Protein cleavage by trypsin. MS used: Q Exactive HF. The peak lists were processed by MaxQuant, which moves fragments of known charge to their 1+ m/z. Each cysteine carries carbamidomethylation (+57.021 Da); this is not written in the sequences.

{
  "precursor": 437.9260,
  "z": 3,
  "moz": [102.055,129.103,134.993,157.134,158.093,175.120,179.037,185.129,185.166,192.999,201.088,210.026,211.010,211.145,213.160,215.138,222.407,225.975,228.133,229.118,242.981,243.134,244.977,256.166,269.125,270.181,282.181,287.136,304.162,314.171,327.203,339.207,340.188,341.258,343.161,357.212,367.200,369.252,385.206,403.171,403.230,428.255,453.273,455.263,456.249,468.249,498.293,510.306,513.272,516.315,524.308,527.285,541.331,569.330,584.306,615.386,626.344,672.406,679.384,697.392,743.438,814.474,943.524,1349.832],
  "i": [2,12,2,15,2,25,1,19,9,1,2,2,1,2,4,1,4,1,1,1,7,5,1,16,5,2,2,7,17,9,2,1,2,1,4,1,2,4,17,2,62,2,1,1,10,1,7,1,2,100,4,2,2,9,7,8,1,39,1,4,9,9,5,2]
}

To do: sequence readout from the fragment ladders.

For the precursor at m/z 437.9260 in charge state 3+, the neutral mass is 1310.756 Da.

y series read C-terminus first; origin at water plus a proton (19.018):
y1 175.120: +156.102 = R
y2 304.162: +129.042 = E
y3 403.230: +99.068 = V
y4 516.315: +113.085 = L/I
y5 615.386: +99.071 = V
y6 672.406: +57.020 = G
y7 743.438: +71.032 = A
y8 814.474: +71.036 = A
y9 943.524: +129.050 = E
MH+ minus the last y ion: 368.24 = a gap of unknown composition

From a start of one proton (1.007), the b ions read from the N-terminal end:
b2 185.129: +184.122 = a gap that could be A + L/I
b3 256.166: +71.037 = A
b4 369.252: +113.086 = L/I
b5 498.293: +129.041 = E
b6 569.330: +71.037 = A
b(n) 697.392: +128.062 = a gap that could be Q, or A + G

What the steps support is (184.122 Da)ALEAAGVLVER; they leave the rest open. L is written for L/I.

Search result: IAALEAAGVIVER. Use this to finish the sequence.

IA weighs 184.121, for the gap of 184.122.
Calculated mass 1310.756 Da; observed 1310.756 Da.

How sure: 99%
What each peak is: 175.120 -> y1, 304.162 -> y2, 403.230 -> y3, 516.315 -> y4, 615.386 -> y5, 672.406 -> y6, 743.438 -> y7, 814.474 -> y8, 943.524 -> y9, 185.129 -> b2, 256.166 -> b3, 369.252 -> b4, 498.293 -> b5, 569.330 -> b6, 697.392 -> b8, 158.093 -> y1-NH3, 287.136 -> y2-NH3, 679.384 -> b8-H2O, 157.134 -> a2, 341.258 -> a4, 541.331 -> a6, 185.166 -> internal-VI-CO, 201.088 -> internal-EA, 213.160 -> internal-VI, 215.138 -> internal-LE-CO, 228.133 -> internal-AGV, 229.118 -> internal-VE, 243.134 -> internal-LE, 270.181 -> internal-GVI, 314.171 -> internal-ALE, 385.206 -> internal-AALE, 102.055 -> imm. E